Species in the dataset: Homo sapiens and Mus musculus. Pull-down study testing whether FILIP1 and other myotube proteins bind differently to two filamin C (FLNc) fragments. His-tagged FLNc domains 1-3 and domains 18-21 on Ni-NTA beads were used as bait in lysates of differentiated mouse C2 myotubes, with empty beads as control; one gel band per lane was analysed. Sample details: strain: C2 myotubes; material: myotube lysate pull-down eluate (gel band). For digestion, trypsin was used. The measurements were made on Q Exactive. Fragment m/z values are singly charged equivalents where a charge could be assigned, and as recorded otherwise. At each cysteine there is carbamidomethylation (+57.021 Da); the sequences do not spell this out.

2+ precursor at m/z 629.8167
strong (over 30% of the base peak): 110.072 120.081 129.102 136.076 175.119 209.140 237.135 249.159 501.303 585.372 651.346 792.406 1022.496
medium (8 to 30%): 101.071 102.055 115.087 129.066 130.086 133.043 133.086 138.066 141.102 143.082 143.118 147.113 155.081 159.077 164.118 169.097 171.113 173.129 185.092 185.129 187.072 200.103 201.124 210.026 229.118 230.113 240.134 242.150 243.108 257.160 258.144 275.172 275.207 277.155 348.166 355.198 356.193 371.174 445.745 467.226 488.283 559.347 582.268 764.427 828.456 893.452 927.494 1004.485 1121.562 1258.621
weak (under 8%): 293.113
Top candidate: HVETPLCFQK - high
Modified residues: only the fixed ones
Calculated monoisotopic mass: 1257.6176 Da
Error: +1.0 ppm
Explained intensity: 46%
Bonds covered: 7 of 9
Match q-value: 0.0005
Observed mass: 1257.619 Da
Order taken from the database: P5-L6, C7-F8
Labelled peaks:
imm(Q): 101.071
imm(E): 102.055
imm(H): 110.072
imm(F): 120.081
y1-H2O: 129.102
y1-NH3: 130.086
imm(C(cam)): 133.043
y1: 147.113
a2: 209.140
b2: 237.135
y2-H2O: 257.160
y2-NH3: 258.144
y2: 275.172
b3-H2O: 348.166
PLC internal: 371.174
b4: 467.226
y4: 582.268
y6: 792.406
y7: 893.452
y8-H2O: 1004.485
y8: 1022.496
y9: 1121.562
parent: 1258.621